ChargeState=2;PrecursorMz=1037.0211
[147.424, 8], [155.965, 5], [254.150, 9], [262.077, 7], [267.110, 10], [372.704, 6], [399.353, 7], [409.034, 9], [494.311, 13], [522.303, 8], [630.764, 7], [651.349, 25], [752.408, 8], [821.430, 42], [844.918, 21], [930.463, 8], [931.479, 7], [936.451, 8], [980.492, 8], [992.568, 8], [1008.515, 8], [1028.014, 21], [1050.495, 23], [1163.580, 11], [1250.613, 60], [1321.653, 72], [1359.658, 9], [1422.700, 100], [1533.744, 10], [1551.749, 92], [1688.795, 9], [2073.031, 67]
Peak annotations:
821.430 y8
936.451 y9
1050.495 y10
1163.580 y11
1250.613 y12
1321.653 y13
1422.700 y14
1551.749 y15
1688.795 y16
844.918 y16 2+
980.492 y19 2+
522.303 b5
651.349 b6
752.408 b7
1533.744 y15-H2O
254.150 b3-H2O
494.311 a5
1028.014 precursor-H2O 2+
2073.031 precursor
267.110 int. HE
Putative IDs: {"LTGLHETASINDFSAGVANR": "99%"}
Calculated monoisotopic mass: 2072.0287 Da | Error: -0.5 ppm | Matched intensity: 87% | Backbone bonds with an ion: 10 of 19 | Observed mass: 2072.028 Da | Order taken from the database: T2-L4, F13-R20

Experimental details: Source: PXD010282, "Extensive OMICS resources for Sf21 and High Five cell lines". Organisms in this study: Spodoptera frugiperda and Trichoplusia ni. Conditions of this sample: strain: High Five; material: cells; extract: tryptic peptides, high pH reversed-phase prefractionated; method: MaxQuant Andromeda peak list, HCD FTMS. Proteolysis was carried out with trypsin. Fragment peaks have been charge-reduced to 1+ wherever their charge could be determined.